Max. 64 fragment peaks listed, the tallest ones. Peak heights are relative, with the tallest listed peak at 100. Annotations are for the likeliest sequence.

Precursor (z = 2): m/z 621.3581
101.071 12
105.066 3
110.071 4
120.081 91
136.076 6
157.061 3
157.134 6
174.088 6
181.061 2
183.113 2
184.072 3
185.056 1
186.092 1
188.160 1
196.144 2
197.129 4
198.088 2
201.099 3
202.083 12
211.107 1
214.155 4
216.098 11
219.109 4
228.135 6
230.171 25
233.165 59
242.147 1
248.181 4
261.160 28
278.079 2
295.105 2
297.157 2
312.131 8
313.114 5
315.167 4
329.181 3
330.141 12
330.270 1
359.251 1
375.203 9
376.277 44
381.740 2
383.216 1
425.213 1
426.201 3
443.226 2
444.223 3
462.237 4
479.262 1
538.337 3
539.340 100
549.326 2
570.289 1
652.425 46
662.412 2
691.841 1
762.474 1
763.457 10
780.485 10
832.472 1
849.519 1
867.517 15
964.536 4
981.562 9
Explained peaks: [(101.071, "immonium Q"), (120.081, "immonium F"), (136.076, "immonium Y"), (174.088, "internal NS-CO"), (184.072, "internal NS-H2O"), (198.088, "internal SQ-H2O"), (202.083, "internal NS"), (216.098, "internal SQ"), (228.135, "internal LN"), (230.171, "intact tag"), (233.165, "a2"), (261.160, "b2"), (297.157, "internal LNS-H2O"), (312.131, "internal NSQ-H2O"), (315.167, "internal LNS"), (329.181, "internal SQI"), (330.141, "internal NSQ"), (359.251, "y1-NH3"), (375.203, "b3"), (376.277, "y1"), (443.226, "internal LNSQ"), (444.223, "b4-H2O"), (462.237, "b4"), (539.340, "y2"), (652.425, "y3"), (762.474, "y4-H2O"), (763.457, "y4-NH3"), (780.485, "y4"), (867.517, "y5"), (964.536, "y6-NH3"), (981.562, "y6")]
Top candidate: FLNSQIYK[+229.1629]
ID confidence: 99%
PTMs: a TMT 6/10/11-plex tag on K8
Molecular formula: C56[13C]4H93N12[15N]O15
Monoisotopic mass: 1240.7019 Da
Share of listed intensity explained: 88%
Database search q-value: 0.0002
Species: Mus musculus
Neutral mass: 1240.702 Da

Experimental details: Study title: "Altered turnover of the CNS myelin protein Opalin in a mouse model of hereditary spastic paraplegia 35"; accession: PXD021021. Sample source (organism): Mus musculus. Recorded for this sample: material: brain myelin; mixed conditions: wild type and FA2H knockout at 6, 13 and 17 months. Protease for the digest: trypsin. Data acquired on LTQ Orbitrap Velos. Note that fragments of known charge are reported as if singly charged.